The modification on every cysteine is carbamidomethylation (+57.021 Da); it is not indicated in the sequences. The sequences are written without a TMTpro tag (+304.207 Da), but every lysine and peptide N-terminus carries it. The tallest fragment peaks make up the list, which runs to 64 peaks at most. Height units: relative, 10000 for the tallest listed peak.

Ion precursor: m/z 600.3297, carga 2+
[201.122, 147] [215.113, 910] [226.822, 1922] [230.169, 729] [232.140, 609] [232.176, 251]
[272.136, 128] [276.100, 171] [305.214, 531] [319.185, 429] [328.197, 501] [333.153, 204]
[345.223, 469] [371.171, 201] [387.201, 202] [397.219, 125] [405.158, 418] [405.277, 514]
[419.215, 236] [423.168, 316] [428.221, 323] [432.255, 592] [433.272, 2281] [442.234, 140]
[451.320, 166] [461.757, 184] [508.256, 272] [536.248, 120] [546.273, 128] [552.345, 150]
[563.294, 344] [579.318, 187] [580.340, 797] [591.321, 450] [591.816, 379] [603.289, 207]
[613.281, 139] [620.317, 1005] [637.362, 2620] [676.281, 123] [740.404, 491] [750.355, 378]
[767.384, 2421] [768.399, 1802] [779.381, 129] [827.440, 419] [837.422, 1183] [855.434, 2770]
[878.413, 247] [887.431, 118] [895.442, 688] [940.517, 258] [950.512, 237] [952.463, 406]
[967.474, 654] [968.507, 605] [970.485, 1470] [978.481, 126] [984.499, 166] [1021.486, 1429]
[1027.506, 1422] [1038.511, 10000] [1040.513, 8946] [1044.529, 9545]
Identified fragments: 215.113 = y2-NH3; 232.140 = y2; 276.100 = internal-GMS; 305.214 = intact tag; 328.197 = y3-NH3; 345.223 = y3; 405.277 = a1; 423.168 = internal-FGMS; 432.255 = y4; 433.272 = b1; 546.273 = y5-NH3; 552.345 = a2; 563.294 = y5; 580.340 = b2; 591.321 = prec-H2O++; 591.816 = prec-NH3++; 603.289 = y6-NH3; 620.317 = y6; 637.362 = b3; 740.404 = a4; 750.355 = y7-NH3; 767.384 = y7; 768.399 = b4; 827.440 = a5; 837.422 = b5-H2O; 855.434 = b5; 950.512 = b6-H2O
Assignment: QFGMSIGR
Estimated confidence: confident, 99%
Error: -0.4 ppm | Share of listed intensity explained: 35% | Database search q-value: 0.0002 | Protein match: Acyl-coenzyme A dehydrogenase (Bd2174, Q6ML47) | Organism: Bdellovibrio bacteriovorus

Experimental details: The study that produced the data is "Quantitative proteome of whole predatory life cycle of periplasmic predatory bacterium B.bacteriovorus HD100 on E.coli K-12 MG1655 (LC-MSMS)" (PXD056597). The analysed material came from Bdellovibrio bacteriovorus HD100. Experimental condition: strain: HD100 and K-12 MG1655; material: cell pellet; genotype: wild type; medium: Ca/HEPES buffer. The sample was digested using trypsin. Acquired on Orbitrap Fusion Lumos.